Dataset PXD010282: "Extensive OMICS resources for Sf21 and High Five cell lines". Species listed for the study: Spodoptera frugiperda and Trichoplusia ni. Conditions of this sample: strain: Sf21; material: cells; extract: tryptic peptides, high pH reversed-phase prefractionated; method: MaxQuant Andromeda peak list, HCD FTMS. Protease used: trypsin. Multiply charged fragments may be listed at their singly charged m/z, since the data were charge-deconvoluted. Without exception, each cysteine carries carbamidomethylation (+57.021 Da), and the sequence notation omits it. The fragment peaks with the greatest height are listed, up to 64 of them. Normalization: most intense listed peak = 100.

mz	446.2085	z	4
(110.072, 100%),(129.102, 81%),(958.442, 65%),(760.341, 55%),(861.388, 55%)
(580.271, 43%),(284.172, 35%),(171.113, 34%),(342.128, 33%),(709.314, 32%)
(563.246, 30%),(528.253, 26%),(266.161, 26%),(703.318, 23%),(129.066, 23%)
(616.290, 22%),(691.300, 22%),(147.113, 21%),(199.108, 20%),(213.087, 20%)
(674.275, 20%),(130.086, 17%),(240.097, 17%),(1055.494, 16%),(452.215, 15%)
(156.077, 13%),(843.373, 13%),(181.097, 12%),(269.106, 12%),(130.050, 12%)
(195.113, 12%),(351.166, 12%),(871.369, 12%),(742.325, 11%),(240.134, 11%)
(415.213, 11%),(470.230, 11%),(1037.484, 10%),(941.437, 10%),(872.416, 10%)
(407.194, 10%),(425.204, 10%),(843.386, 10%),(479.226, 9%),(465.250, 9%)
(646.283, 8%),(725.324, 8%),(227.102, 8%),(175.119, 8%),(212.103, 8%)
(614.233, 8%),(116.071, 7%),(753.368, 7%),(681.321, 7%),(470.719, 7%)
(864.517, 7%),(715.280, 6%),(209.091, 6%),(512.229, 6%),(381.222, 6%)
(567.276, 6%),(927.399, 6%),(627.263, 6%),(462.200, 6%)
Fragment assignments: y(1) +K at 147.113, y(2) +H at 284.172, y(3) +M at 415.213, y(5) +SN at 616.290, y(6) +S at 703.318, y(7) +G at 760.341, y(8) +T at 861.388, y(9) +P at 958.442, y(10) +P at 1055.494, y(10)++ at 528.253, y(1)-H2O at 129.102, y(1)-NH3 at 130.086, y(2)-H2O at 266.161, y(4)-NH3 at 512.229, y(7)-H2O at 742.325, y(8)-H2O at 843.373, y(9)-H2O++ at 470.719, y(10)-H2O at 1037.484, b(2)-H2O at 240.097, b(4)-H2O at 465.250, b(5)-H2O at 580.271, b(6)-H2O at 709.314, b(8)-H2O++ at 452.215, int PT-CO at 171.113, int PT-H2O at 181.097, int PP at 195.113, int PT at 199.108, int EP-H2O at 209.091, int PD at 213.087, int EP at 227.102, int MH at 269.106, int PDE at 342.128, int EPPT at 425.204, imm. H at 110.072
Candidates, best first:
#1 EQKPDEPPTGSSNMHK	99%
Mods: none
Molecular formula: C73H116N22O28S
Share of listed intensity explained: 73%
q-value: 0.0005
Order not fixed by the main ion series: E1-E6, S12-N13